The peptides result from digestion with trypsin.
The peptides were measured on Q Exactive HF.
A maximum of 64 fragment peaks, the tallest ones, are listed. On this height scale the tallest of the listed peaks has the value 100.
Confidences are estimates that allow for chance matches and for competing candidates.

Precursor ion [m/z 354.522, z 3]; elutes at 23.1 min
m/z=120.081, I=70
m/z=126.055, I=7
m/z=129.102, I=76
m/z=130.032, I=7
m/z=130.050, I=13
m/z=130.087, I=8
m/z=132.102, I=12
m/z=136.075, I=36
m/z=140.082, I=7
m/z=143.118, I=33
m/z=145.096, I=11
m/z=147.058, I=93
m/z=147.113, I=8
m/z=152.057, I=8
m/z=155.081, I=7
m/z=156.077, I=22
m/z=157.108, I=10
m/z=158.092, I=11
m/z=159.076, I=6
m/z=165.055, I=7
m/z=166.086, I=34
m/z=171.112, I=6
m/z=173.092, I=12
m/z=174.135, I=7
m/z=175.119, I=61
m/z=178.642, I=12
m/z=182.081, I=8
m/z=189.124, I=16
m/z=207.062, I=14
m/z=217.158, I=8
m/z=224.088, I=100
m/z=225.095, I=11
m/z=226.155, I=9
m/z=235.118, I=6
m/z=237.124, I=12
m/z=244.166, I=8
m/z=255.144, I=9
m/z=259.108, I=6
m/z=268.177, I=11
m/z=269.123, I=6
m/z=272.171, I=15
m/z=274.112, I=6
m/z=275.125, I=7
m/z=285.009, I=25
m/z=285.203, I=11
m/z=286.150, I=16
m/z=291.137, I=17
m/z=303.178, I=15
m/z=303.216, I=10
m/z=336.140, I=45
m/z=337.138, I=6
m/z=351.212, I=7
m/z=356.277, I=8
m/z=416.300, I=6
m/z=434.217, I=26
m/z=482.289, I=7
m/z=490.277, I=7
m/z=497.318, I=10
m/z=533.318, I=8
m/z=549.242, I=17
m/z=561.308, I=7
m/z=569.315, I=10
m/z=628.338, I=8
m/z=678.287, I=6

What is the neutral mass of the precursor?
In daltons, 1060.544, from (m/z − 1.00728) × 3.

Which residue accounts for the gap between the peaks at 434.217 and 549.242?
With a residue mass of 115.027, aspartate (D) matches the gap of 115.025.

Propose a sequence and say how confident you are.
RKVEDMQR (99%)

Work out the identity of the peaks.
y1-H2O at 157.108, y1-NH3 at 158.092, y1 at 175.119, b2-NH3 at 268.177, y4 2+ at 275.125, b2 at 285.203, y2-NH3 at 286.150, y2 at 303.178, a3 at 356.277, y3 at 434.217, y4 at 549.242, b5 at 628.338, y5 at 678.287

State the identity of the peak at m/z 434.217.
Ion: y3. m/z: 434.217. Corresponds to the last 3 residues (MQR), charge 1+.

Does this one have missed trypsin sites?
The missed-cleavage count is 2, with no cut after R1 and K2.

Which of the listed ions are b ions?
b2 and b5.